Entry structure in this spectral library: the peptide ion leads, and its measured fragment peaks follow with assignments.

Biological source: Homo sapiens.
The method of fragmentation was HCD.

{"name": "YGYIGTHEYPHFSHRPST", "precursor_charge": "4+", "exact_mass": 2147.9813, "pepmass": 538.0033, "masses": [148.075, 181.097, 193.097, 204.134, 219.149, 221.091, 247.144, 249.159, 251.103, 267.108, 283.144, 292.128, 296.134, 311.138, 367.196, 416.207, 425.175, 447.199, 484.739, 498.901, 533.262, 551.589, 551.924, 564.275, 572.277, 580.266, 583.281, 588.237, 589.286, 597.310, 614.793, 645.807, 646.310, 662.645, 665.327, 668.312, 679.316, 684.339, 701.333, 707.222, 712.298, 713.304, 727.347, 728.342, 747.845, 764.397, 783.340, 818.377, 824.384, 825.388, 826.388, 827.382, 831.411, 883.419, 883.929, 894.370, 911.399, 921.404, 968.463, 973.462, 1031.462, 1065.521, 1228.594, 1229.582], "heights": [22, 23, 82, 35, 47, 49, 33, 34, 18, 13, 87, 14, 15, 45, 24, 21, 29, 16, 14, 32, 26, 35, 60, 21, 22, 17, 19, 22, 48, 34, 16, 23, 24, 50, 47, 15, 19, 80, 16, 14, 21, 37, 14, 18, 43, 69, 79, 14, 15, 50, 86, 100, 66, 19, 28, 22, 22, 13, 14, 20, 16, 63, 14, 13], "assignment": ["", "", "a2", "", "", "b2", "", "", "", "", "", "", "int GTH", "", "", "y7++", "int GTHE", "", "y8++", "y12+++", "y9++", "y14+++", "y14+++ iso1", "", "", "", "", "", "y15+++", "y5", "y10++", "", "", "y17+++", "", "", "y11++", "y6", "", "", "", "", "", "", "y12++", "", "", "y14-NH3++", "", "", "", "", "y7", "y15++", "", "", "", "b8", "y8", "", "", "y9", "y10", ""]}
Match confidence: 99%

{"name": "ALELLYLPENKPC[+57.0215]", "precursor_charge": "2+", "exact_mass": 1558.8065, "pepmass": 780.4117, "masses": [120.081, 127.086, 129.102, 136.076, 147.113, 157.134, 185.128, 187.090, 207.113, 211.145, 214.155, 215.139, 226.118, 227.102, 235.092, 240.170, 242.150, 243.137, 243.144, 245.131, 249.159, 257.197, 268.165, 276.101, 277.154, 285.190, 292.129, 314.171, 341.145, 356.217, 373.187, 382.234, 390.238, 399.258, 404.197, 405.213, 427.254, 452.215, 469.241, 486.277, 495.318, 518.300, 519.294, 540.339, 549.313, 556.314, 582.321, 583.339, 590.319, 649.335, 678.357, 683.891, 703.399, 744.333, 791.433, 857.408, 907.463, 952.523, 1020.483, 1022.498, 1034.522, 1133.565, 1163.566, 1276.652], "heights": [16, 14, 31, 32, 8, 28, 44, 16, 10, 10, 9, 9, 9, 13, 8, 19, 16, 15, 16, 9, 22, 9, 11, 30, 27, 12, 14, 50, 21, 19, 10, 10, 9, 11, 15, 91, 42, 14, 85, 11, 10, 24, 9, 18, 8, 7, 19, 8, 14, 9, 8, 10, 19, 100, 8, 24, 11, 8, 29, 8, 12, 10, 20, 27], "assignment": ["", "", "", "immonium Y", "", "a2", "b2", "", "", "", "", "", "", "", "", "", "", "", "", "", "", "", "", "y2", "", "", "", "b3", "int PEN", "int LEL", "", "", "int LLY", "a4", "y3", "", "b4", "", "int PENK", "", "", "", "", "b5", "", "", "", "", "", "", "", "", "b6", "y6", "", "", "", "", "y8", "", "", "y9", "", ""]}
Match confidence: 99%